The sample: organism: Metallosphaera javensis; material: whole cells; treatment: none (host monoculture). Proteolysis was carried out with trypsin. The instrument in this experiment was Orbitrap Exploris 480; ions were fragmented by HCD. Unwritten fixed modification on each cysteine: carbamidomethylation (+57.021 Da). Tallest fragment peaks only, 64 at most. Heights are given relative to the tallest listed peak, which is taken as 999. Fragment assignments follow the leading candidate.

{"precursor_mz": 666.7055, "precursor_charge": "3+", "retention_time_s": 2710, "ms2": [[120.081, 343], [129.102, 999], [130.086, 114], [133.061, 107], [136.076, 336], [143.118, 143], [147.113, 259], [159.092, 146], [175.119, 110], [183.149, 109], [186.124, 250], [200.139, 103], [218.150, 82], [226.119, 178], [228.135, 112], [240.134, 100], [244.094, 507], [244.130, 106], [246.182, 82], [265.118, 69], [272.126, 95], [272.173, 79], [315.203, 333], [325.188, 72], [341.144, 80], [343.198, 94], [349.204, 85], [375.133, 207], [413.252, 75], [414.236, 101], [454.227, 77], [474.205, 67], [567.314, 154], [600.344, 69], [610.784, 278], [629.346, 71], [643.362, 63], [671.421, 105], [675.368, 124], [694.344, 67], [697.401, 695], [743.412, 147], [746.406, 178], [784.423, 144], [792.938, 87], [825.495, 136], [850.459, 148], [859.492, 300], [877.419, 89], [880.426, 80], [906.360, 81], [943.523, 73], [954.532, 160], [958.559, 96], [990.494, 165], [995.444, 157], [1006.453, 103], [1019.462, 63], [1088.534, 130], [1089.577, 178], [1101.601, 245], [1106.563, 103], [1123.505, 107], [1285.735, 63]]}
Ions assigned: 175.119 -> y(1) +R; 272.173 -> y(2) +P; 600.344 -> y(5) +NIT; 697.401 -> y(6) +P; 349.204 -> y(6)^2+; 825.495 -> y(7) +K; 413.252 -> y(7)^2+; 954.532 -> y(8) +E; 1101.601 -> y(9) +F; 1285.735 -> y(11) +AI; 643.362 -> y(11)^2+; 743.412 -> y(13)^2+ +AE; 792.938 -> y(14)^2+ +V; 850.459 -> y(15)^2+ +D; 414.236 -> b(4); 784.423 -> b(8); 567.314 -> b(6)-NH3; 143.118 -> a(2); 272.126 -> internal AEA; 325.188 -> internal PNI; 343.198 -> internal KDV; 120.081 -> imm(F)
First choice: IGKDVAEAIFEKPNITPR
Certainty: very high
Modifications: none | Monoisotopic mass: 1997.0946 Da | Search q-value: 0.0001 | Measured neutral mass: 1997.095 Da | Stretches of unproven order: I1-K3, A6-E7, N14-T16
Likely also present: LPQDWTYDPAK/2 at m/z 667.32, with 147.113 -> y(1); 218.150 -> y(2); 315.203 -> y(3); 694.344 -> y(6); 880.426 -> y(7); 995.444 -> y(8); 1123.505 -> y(9)